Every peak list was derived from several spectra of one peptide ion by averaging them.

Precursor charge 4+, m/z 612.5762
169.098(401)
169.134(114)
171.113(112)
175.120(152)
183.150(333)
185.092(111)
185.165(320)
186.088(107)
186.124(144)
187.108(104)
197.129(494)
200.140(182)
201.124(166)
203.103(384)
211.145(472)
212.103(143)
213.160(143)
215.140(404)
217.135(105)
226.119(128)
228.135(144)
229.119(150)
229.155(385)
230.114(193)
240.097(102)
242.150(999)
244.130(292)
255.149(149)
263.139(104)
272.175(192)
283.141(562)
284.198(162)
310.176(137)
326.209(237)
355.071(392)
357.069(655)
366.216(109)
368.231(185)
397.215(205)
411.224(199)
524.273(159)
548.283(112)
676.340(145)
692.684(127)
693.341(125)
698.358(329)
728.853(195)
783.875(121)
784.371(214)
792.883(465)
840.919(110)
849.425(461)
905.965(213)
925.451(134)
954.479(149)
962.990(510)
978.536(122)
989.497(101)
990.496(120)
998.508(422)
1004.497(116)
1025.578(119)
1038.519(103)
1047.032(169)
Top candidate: AAVLPANLIQAQRDYFGAHTYK
Certainty: confident
Modifications: none; Elemental formula: C112H171N31O31; Calculated mass: 2446.2757 Da; Intensity explained: 41%; Bonds covered: 13 of 21; Protein: 6-phosphogluconate dehydrogenase, decarboxylating (gnd, P00350); Location: 433-454; Order taken from the database: A1-V3, Q12-F16, G17-A18, Y21-K22
Annotation: 226.119 is y6(3+), 242.150 is b3, 283.141 is internal PAN, 284.198 is internal AVL, 310.176 is y2, 411.224 is y3, 548.283 is y4, 676.340 is y6, 693.341 is y11(2+), 698.358 is y18(3+), 728.853 is y12(2+), 783.875 is y13-H2O(2+), 784.371 is y13-NH3(2+), 792.883 is y13(2+), 840.919 is y14-NH3(2+), 849.425 is y14(2+), 905.965 is y15(2+), 954.479 is y16-NH3(2+), 962.990 is y16(2+), 989.497 is y17-H2O(2+), 998.508 is y17(2+), 1038.519 is y18-NH3(2+), 1047.032 is y18(2+)

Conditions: The sample derives from Escherichia coli. The technique used to fragment the peptides was HCD.